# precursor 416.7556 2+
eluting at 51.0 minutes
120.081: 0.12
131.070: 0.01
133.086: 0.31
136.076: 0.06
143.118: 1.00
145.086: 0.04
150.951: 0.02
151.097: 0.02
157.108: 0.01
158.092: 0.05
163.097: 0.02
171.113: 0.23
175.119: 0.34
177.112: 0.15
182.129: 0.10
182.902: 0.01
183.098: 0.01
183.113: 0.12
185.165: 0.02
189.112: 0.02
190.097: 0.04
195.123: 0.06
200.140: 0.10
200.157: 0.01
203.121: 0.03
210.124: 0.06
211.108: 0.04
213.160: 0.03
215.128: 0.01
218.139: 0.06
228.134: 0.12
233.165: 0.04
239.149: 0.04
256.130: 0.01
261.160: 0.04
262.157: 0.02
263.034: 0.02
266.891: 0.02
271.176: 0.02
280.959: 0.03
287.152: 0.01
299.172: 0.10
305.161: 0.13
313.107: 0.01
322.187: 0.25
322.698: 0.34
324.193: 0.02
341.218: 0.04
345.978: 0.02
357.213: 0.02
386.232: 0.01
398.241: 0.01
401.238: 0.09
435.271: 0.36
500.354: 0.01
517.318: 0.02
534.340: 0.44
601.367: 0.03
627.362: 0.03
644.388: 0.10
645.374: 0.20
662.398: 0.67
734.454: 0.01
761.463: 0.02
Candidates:
  AVQVLFR [very strong, 99%]
Elemental formula: C39H65N11O9; Intensity explained: 68%; Bonds covered: 6 of 6; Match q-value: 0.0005; From protein: AP-1 complex subunit gamma (PTSG_10511, F2UPV6); Location: 369-375; Protein's organism: Salpingoeca rosetta; Precursor neutral mass: 831.497 Da
Identified fragments:
120.081: 0.12 Imm-F
131.070: 0.01 unassigned
133.086: 0.31 unassigned
136.076: 0.06 unassigned
143.118: 1.00 a2
145.086: 0.04 unassigned
150.951: 0.02 unassigned
151.097: 0.02 unassigned
157.108: 0.01 y1-H2O
158.092: 0.05 y1-NH3
163.097: 0.02 unassigned
171.113: 0.23 b2
175.119: 0.34 y1
177.112: 0.15 unassigned
182.129: 0.10 unassigned
182.902: 0.01 unassigned
183.098: 0.01 unassigned
183.113: 0.12 unassigned
185.165: 0.02 internal VL-CO
189.112: 0.02 unassigned
190.097: 0.04 unassigned
195.123: 0.06 unassigned
200.140: 0.10 internal VQ-CO
200.157: 0.01 unassigned
203.121: 0.03 unassigned
210.124: 0.06 unassigned
211.108: 0.04 unassigned
213.160: 0.03 internal VL
215.128: 0.01 unassigned
218.139: 0.06 unassigned
228.134: 0.12 internal VQ
233.165: 0.04 internal LF-CO
239.149: 0.04 unassigned
256.130: 0.01 unassigned
261.160: 0.04 internal LF
262.157: 0.02 unassigned
263.034: 0.02 unassigned
266.891: 0.02 unassigned
271.176: 0.02 a3
280.959: 0.03 unassigned
287.152: 0.01 unassigned
299.172: 0.10 b3
305.161: 0.13 y2-NH3
313.107: 0.01 unassigned
322.187: 0.25 y2
322.698: 0.34 unassigned
324.193: 0.02 unassigned
341.218: 0.04 internal QVL
345.978: 0.02 unassigned
357.213: 0.02 unassigned
386.232: 0.01 unassigned
398.241: 0.01 b4
401.238: 0.09 unassigned
435.271: 0.36 y3
500.354: 0.01 unassigned
517.318: 0.02 y4-NH3
534.340: 0.44 y4
601.367: 0.03 unassigned
627.362: 0.03 unassigned
644.388: 0.10 unassigned
645.374: 0.20 y5-NH3
662.398: 0.67 y5
734.454: 0.01 unassigned
761.463: 0.02 y6

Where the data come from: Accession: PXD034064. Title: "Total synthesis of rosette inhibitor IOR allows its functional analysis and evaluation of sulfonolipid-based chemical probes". The study examines the function and protein binding partners of the bacterial sulfonolipid IOR-1A, an inhibitor of rosette formation in the choanoflagellate Salpingoeca rosetta. Synthetic photoaffinity IOR probes were applied to live cells or lysates of S. rosetta and of the bacteria Algoriphagus machipongonensis and Echinicola pacifica. After UV crosslinking, probe-bound proteins were enriched and identified by chemical proteomics. Digestion protease: trypsin.